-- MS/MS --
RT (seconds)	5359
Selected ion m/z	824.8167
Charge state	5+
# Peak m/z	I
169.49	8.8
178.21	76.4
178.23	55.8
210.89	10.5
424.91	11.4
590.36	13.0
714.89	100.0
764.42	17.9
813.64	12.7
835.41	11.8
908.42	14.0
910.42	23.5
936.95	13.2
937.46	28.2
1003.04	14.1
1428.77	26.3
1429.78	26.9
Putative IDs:
  TGTQM[Oxidation]PIYVTGITNHQNPFSFGNAVPGLTFHWSVTKR 0.60
  anything else 0.40
Measured neutral mass: 4119.047 Da
Explained peaks: {"y5": 590.36, "y12^2": 714.89, "y13^2": 764.42, "b8": 908.42, "b17^2": 936.95, "y12": 1428.77, "y12 13C": 1429.78}

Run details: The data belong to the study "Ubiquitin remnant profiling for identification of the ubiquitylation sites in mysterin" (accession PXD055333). Origin (species): Homo sapiens. The protein sample was treated with trypsin for digestion. Spectra were acquired by HCD fragmentation; the instrument was Orbitrap Fusion Lumos.